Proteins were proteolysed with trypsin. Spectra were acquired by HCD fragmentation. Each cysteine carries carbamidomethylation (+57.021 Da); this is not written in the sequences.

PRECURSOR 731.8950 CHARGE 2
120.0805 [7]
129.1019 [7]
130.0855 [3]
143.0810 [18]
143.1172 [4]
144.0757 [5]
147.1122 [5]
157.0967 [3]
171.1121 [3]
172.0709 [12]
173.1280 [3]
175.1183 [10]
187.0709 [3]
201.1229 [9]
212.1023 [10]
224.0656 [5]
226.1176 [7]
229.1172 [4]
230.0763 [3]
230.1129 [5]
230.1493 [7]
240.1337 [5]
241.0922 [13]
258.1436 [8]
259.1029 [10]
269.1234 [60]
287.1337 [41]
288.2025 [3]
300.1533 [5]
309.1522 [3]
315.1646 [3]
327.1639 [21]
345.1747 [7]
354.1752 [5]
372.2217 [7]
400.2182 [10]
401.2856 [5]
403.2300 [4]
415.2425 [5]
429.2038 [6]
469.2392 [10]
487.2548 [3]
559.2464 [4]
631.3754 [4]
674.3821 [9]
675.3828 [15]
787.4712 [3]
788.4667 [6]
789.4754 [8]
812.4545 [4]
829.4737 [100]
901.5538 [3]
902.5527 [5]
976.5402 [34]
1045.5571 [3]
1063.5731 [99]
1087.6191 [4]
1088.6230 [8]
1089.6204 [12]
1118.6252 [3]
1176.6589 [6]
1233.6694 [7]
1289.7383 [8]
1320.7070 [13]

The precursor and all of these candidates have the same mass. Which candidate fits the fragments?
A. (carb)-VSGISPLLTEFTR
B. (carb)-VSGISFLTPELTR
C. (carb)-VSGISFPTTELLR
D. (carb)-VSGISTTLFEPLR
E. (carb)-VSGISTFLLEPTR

C - (carb)-VSGISFPTTELLR. The number of matched b and y ions is 11 for A, 13 for B, 16 for C, 12 for D and 11 for E.

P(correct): 0.99
Identified fragments: 120.08 = Imm-F, 143.08 = b1, 143.12 = internal-GI-CO, 171.11 = internal-GI, 173.13 = internal-IS-CO, 175.12 = y1, 201.12 = internal-IS, 212.10 = b2-H2O, 230.11 = b2, 240.13 = internal-SGI-H2O, 258.14 = internal-SGI, 269.12 = b3-H2O, 287.13 = b3, 288.20 = y2, 300.15 = internal-PTT, 345.17 = internal-SGIS, 372.22 = a4, 400.22 = b4, 401.29 = y3, 415.24 = y7++, 469.24 = b5-H2O, 487.25 = b5, 631.38 = y5, 812.45 = y7-NH3, 829.47 = y7, 976.54 = y8, 1045.56 = y9-H2O, 1063.57 = y9, 1176.66 = y10, 1233.67 = y11, 1320.71 = y12